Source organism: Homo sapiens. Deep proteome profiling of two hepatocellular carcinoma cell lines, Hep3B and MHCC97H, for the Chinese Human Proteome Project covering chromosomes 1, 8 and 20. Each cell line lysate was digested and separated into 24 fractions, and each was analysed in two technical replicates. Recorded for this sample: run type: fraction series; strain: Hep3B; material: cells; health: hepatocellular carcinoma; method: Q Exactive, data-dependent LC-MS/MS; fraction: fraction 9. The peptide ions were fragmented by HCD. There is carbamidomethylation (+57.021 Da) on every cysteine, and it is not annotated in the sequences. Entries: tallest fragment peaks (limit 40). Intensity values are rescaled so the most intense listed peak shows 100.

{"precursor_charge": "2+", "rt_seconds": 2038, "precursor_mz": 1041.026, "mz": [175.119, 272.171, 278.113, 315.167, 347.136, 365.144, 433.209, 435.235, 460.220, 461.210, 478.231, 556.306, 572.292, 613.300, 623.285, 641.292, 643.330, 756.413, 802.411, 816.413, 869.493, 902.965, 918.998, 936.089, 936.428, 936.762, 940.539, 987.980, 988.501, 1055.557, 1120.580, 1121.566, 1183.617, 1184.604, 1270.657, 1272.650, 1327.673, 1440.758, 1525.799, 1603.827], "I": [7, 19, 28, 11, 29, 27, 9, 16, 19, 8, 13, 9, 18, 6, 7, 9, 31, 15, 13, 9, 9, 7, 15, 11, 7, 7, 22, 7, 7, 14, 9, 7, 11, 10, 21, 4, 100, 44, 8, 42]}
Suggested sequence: YNSIYIGSQDALIAHYPR, probability 0.99
Modifications: none | Bonds covered: 16 of 17 | Order not fixed by the main ion series: Y1-N2
What each peak is: 175.12 [y1]; 272.17 [y2]; 278.11 [b2]; 315.17 [int(NSI)]; 347.14 [b3-H2O]; 365.14 [b3]; 435.24 [y3]; 460.22 [b4-H2O]; 478.23 [b4]; 572.29 [y4]; 613.30 [a5]; 623.29 [b5-H2O]; 641.29 [b5]; 643.33 [y5]; 756.41 [y6]; 802.41 [y14++]; 869.49 [y7]; 940.54 [y8]; 1055.56 [y9]; 1183.62 [y10]; 1270.66 [y11]; 1327.67 [y12]; 1440.76 [y13]; 1603.83 [y14]